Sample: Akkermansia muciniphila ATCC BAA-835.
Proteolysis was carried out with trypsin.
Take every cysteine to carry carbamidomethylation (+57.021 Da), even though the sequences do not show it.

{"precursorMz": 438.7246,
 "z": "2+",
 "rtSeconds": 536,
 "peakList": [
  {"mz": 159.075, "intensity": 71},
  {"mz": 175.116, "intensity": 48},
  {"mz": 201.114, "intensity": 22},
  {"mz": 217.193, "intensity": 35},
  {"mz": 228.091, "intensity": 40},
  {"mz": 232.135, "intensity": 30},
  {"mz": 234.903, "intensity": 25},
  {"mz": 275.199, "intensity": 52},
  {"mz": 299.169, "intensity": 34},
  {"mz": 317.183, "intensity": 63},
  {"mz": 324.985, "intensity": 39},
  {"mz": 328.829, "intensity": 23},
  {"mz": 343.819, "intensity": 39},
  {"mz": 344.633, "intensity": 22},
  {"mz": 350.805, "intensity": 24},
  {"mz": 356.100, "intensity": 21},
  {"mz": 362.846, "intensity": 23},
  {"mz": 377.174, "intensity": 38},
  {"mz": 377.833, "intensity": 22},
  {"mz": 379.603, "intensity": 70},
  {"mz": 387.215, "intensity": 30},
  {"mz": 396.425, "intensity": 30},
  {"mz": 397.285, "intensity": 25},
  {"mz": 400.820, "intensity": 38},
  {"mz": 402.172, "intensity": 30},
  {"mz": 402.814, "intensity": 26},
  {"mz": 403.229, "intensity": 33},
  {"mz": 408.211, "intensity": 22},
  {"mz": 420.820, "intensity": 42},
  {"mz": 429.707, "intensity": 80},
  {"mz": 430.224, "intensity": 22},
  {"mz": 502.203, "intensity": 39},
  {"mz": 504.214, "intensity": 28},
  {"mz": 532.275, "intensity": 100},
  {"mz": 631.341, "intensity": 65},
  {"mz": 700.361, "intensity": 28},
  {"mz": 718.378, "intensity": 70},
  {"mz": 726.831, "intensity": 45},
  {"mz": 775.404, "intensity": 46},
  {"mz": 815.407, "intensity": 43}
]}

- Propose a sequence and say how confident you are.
  TGSVEEVR
Certainty: very high

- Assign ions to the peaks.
    159.075 b2
  175.116 y1
  403.229 y3
  532.275 y4
  631.341 y5
  700.361 y6-H2O
  718.378 y6
  775.404 y7

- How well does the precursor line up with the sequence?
  Expected m/z 438.7247; deviation -0.2 ppm.

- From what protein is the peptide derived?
  Alpha-glucan phosphorylase (Amuc_0235, B2UMC9), residues 201 to 208.